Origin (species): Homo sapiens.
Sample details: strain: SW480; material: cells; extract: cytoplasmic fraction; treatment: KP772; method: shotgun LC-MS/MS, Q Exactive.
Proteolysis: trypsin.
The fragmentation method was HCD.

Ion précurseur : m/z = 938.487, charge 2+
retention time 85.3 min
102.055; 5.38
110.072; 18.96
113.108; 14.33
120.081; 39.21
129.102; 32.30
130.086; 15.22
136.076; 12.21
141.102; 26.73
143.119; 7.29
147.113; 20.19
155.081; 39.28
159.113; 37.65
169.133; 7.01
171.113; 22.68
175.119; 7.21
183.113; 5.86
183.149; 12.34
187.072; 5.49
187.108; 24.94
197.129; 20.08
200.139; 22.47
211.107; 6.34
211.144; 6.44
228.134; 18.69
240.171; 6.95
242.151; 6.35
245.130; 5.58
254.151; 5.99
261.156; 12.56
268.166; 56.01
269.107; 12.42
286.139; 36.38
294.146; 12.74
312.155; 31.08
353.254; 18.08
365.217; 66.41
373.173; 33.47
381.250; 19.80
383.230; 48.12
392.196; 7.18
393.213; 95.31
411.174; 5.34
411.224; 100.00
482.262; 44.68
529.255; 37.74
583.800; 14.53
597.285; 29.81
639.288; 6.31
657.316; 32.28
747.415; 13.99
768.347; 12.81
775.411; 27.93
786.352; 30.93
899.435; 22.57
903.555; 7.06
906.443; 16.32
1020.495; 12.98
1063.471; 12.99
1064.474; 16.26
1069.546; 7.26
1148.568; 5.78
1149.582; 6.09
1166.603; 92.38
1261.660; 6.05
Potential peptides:
1. [Gln->pyro-Glu]-QISVADLPGLIEGAHMNK	high, 99%
Modified residues: cyclisation to pyroglutamate on the N-terminus | Source protein: GTP-binding protein 10 (GTPBP10, A4D1E9) | Protein positions: 197-214 | Species: Homo sapiens | Stretches of unproven order: Q1-S3, G9-L10, G13-A14
Peak assignments:
102.055; 5.38 [imm. E]
110.072; 18.96 [imm. H]
113.108; 14.33 [unassigned]
120.081; 39.21 [unassigned]
129.102; 32.30 [y1-H2O]
130.086; 15.22 [y1-NH3]
136.076; 12.21 [unassigned]
141.102; 26.73 [unassigned]
143.119; 7.29 [VA-CO internal]
147.113; 20.19 [y1]
155.081; 39.28 [PG internal]
159.113; 37.65 [SV-CO internal]
169.133; 7.01 [unassigned]
171.113; 22.68 [VA internal]
175.119; 7.21 [unassigned]
183.113; 5.86 [unassigned]
183.149; 12.34 [LP-CO internal]
187.072; 5.49 [AD internal]
187.108; 24.94 [SV internal]
197.129; 20.08 [a2]
200.139; 22.47 [unassigned]
211.107; 6.34 [unassigned]
211.144; 6.44 [LP internal]
228.134; 18.69 [unassigned]
240.171; 6.95 [unassigned]
242.151; 6.35 [unassigned]
245.130; 5.58 [unassigned]
254.151; 5.99 [unassigned]
261.156; 12.56 [y2]
268.166; 56.01 [LPG internal]
269.107; 12.42 [HM internal]
286.139; 36.38 [VAD internal]
294.146; 12.74 [b3-H2O]
312.155; 31.08 [b3]
353.254; 18.08 [unassigned]
365.217; 66.41 [unassigned]
373.173; 33.47 [SVAD internal]
381.250; 19.80 [LPGL internal]
383.230; 48.12 [a4]
392.196; 7.18 [y3]
393.213; 95.31 [b4-H2O]
411.174; 5.34 [unassigned]
411.224; 100.00 [b4]
482.262; 44.68 [b5]
529.255; 37.74 [y4]
583.800; 14.53 [y11 2+]
597.285; 29.81 [b6]
639.288; 6.31 [unassigned]
657.316; 32.28 [y6]
747.415; 13.99 [unassigned]
768.347; 12.81 [y7-H2O]
775.411; 27.93 [unassigned]
786.352; 30.93 [y7]
899.435; 22.57 [y8]
903.555; 7.06 [unassigned]
906.443; 16.32 [unassigned]
1020.495; 12.98 [unassigned]
1063.471; 12.99 [unassigned]
1064.474; 16.26 [unassigned]
1069.546; 7.26 [y10]
1148.568; 5.78 [unassigned]
1149.582; 6.09 [y11-NH3]
1166.603; 92.38 [y11]
1261.660; 6.05 [y12-H2O]